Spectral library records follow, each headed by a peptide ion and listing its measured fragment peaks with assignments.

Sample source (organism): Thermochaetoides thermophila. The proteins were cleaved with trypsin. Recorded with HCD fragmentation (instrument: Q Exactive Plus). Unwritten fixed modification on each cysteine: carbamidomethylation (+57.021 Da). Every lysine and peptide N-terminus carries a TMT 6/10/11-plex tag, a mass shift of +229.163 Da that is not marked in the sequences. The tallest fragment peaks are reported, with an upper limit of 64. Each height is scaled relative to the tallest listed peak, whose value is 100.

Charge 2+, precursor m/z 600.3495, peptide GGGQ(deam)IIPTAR
110.071  6
158.092  5 "y1-NH3"
173.149  5
173.464  9
175.119  50 "y1"
199.107  6
229.129  8 "y2-NH3"
230.170  72 "whole tag"
246.156  5 "y2"
248.180  15
273.212  8
287.191  7 "b1"
301.206  32
370.686  5
376.275  17
384.223  6
386.295  10
398.259  5
414.290  40
427.228  36 "y4-NH3"
444.255  19 "y4"
460.259  9
473.328  5
488.812  11
489.314  16
502.282  6 "a4"
530.276  38 "b4"
557.341  9 "y5"
572.397  14
573.341  9
578.337  23
586.334  5
591.345  14 "p-H2O^2+"
594.852  6
613.842  5
615.365  12 "a5"
626.368  6
627.409  12
642.364  5
643.361  80 "b5"
643.879  30
644.373  23
670.426  13 "y6"
691.905  22
692.406  49
701.438  5
728.450  10 "a6"
740.367  15
756.444  100 "b6"
820.486  24
821.489  25
913.506  11 "y9"
954.548  12 "b8"
969.600  9
970.525  26
1025.573  11 "b9"
1027.551  8
1040.635  5
1041.541  11
1041.642  5
1042.561  55
1044.567  68
1045.573  99
1189.700  6
How sure: confident, 98%